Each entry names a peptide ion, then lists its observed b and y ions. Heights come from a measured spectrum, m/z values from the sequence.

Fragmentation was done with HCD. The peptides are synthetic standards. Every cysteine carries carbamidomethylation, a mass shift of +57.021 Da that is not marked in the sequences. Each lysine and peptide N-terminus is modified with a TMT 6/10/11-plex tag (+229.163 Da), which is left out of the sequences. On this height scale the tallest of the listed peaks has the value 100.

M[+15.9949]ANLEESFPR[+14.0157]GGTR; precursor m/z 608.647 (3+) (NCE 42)
175.119[100] = y(1)
276.167[5] = y(2)
329.193[21] = y(6)++
333.188[9] = y(3)
377.206[15] = b(1)
390.210[81] = y(4)
402.727[15] = y(7)++
446.243[98] = y(8)++
448.243[8] = b(2)
510.765[61] = y(9)++
562.286[40] = b(3)
575.286[16] = y(10)++
631.828[16] = y(11)++
657.379[5] = y(6)
675.370[27] = b(4)
688.849[22] = y(12)++
724.368[96] = y(13)++
804.412[18] = b(5)

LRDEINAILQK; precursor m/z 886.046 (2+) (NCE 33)
343.254[6] = b(1)
376.276[100] = y(1)
499.355[32] = b(2)
504.334[60] = y(2)
521.298[12] = b(7)++
577.840[15] = b(8)++
614.382[49] = b(3)
617.418[71] = y(3)
634.382[16] = b(9)++
698.411[16] = b(10)++
714.922[10] = y(10)++
730.502[17] = y(4)
743.425[32] = b(4)
801.540[17] = y(5)
856.509[26] = b(5)
915.582[15] = y(6)
970.552[13] = b(6)
1028.667[27] = y(7)
1041.589[10] = b(7)
1154.673[33] = b(8)
1157.709[28] = y(8)
1267.757[28] = b(9)
1272.736[19] = y(9)
1395.816[27] = b(10)

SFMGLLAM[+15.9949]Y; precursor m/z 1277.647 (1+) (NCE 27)
317.202[4] = b(1)
329.117[2] = y(2)
400.154[2] = y(3)
464.271[9] = b(2)
595.311[22] = b(3)
652.333[18] = b(4)
683.343[2] = y(6)
765.417[69] = b(5)
814.384[2] = y(7)
878.501[100] = b(6)
949.538[94] = b(7)
961.452[3] = y(8)
1096.573[34] = b(8)

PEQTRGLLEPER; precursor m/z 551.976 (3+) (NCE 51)
175.119[100] = y(1)
304.162[8] = y(2)
401.214[61] = y(3)
421.240[9] = b(5)++
449.751[12] = b(6)++
456.266[39] = b(2)
506.293[17] = b(7)++
530.257[8] = y(4)
562.835[7] = b(8)++
584.324[23] = b(3)
627.356[4] = b(9)++
643.341[14] = y(5)
685.372[8] = b(4)
756.425[5] = y(6)
813.446[20] = y(7)
1011.578[4] = b(7)

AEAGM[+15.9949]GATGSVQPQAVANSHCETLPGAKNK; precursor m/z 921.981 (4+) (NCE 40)
301.207[7] = b(1)
376.276[11] = y(1)
430.250[22] = b(2)
459.810[1] = y(4)++
488.321[2] = y(5)++
490.319[11] = y(2)
501.287[16] = b(3)
536.848[37] = y(6)++
558.308[28] = b(4)
571.655[3] = y(11)+++
593.390[6] = y(7)++
638.680[2] = y(13)+++
643.913[4] = y(8)++
705.344[19] = b(5)
708.435[5] = y(9)++
762.365[25] = b(6)
788.450[12] = y(10)++
794.098[2] = y(18)+++
833.402[28] = b(7)
847.577[8] = y(3)
856.980[9] = y(11)++
900.496[6] = y(12)++
934.450[11] = b(8)
957.517[5] = y(13)++
975.635[8] = y(5)
991.472[7] = b(9)
993.036[9] = y(14)++
1042.570[5] = y(15)++
1072.688[100] = y(6)
1078.088[4] = y(16)++
1078.504[18] = b(10)
1177.572[10] = b(11)
1185.772[10] = y(7)
1190.644[5] = y(18)++
1286.820[10] = y(8)
1305.631[10] = b(12)
1415.862[5] = y(9)
1575.893[5] = y(10)